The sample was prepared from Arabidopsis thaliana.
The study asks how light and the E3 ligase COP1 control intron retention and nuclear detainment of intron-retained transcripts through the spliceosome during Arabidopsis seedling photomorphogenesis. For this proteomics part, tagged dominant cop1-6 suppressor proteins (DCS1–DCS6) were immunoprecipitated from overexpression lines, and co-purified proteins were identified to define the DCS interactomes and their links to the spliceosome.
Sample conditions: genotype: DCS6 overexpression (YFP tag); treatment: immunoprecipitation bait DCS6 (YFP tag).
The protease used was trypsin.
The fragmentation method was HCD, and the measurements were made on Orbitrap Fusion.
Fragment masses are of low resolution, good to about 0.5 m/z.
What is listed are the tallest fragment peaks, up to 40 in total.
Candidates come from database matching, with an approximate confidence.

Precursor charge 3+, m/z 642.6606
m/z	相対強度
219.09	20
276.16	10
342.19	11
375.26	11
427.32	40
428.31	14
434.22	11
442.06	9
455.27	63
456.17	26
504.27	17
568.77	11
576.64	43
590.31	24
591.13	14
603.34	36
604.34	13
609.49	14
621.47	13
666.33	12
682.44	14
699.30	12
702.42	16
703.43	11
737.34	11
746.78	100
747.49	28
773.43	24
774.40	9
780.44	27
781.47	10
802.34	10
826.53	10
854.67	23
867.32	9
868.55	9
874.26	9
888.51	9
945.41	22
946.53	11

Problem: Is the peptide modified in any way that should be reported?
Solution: No, none.

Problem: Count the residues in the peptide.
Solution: 19 residues.

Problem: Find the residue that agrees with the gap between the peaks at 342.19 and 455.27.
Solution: With a residue mass of 113.08, leucine or isoleucine (L/I) matches the gap of 113.08.

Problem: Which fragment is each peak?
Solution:
ion	m/z
y2	276.16
b3	342.19
y3	375.26
a4	427.32
b9 2+	434.22
b4	455.27
b4 isotope	456.17
y4	504.27
y5	603.34
y5 isotope	604.34
b6	609.49
b7	666.33
y6	702.42
y7	773.43
y7 isotope	774.40
b8	780.44
b8 isotope	781.47
b9	867.32
y8	888.51
y9	945.41
y9 isotope	946.53

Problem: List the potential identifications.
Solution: RGQIPGGNSNGDAVVEVEK - 99%

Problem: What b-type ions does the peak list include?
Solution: b3, b4, b6, b7, b8 and b9.

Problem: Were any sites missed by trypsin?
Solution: missed=1; after R1.